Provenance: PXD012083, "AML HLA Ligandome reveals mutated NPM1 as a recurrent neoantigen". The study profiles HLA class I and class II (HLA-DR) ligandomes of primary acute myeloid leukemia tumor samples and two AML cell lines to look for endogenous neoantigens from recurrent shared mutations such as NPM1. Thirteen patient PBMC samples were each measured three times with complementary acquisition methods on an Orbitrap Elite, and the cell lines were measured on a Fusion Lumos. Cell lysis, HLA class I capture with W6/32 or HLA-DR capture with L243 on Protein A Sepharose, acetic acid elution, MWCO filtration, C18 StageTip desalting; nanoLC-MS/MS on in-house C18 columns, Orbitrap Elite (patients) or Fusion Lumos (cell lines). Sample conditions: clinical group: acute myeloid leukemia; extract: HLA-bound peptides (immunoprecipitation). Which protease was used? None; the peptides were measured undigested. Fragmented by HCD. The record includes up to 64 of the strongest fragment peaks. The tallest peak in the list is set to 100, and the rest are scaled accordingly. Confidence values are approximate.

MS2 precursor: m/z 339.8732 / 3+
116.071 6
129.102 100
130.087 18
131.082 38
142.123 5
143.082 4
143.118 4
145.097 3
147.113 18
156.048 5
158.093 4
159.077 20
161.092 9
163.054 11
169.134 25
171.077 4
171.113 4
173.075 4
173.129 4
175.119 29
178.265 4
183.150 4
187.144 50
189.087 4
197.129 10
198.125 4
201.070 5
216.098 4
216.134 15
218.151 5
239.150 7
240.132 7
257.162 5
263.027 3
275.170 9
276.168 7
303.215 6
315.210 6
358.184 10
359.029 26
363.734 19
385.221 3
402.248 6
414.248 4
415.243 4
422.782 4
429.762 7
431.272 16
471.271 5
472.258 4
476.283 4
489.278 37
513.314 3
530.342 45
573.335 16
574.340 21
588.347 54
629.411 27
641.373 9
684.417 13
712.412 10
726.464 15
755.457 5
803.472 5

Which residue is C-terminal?
It is arginine (R).

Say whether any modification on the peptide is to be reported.
Nope.

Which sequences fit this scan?
TISKVSQVR [confident]

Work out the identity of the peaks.
y1-NH3 at 158.09, y1 at 175.12, a2 at 187.14, b2-H2O at 197.13, y2-NH3 at 257.16, y3-NH3 at 385.22, y3 at 402.25, y4-H2O at 471.27, y4 at 489.28, y5 at 588.35, y7 at 803.47
Likely also present: TSCPVVQKR/3 at m/z 339.86, with b2 at 189.09, y2 at 303.22, y3 at 431.27, y4 at 530.34, y5 at 629.41, y6 at 726.46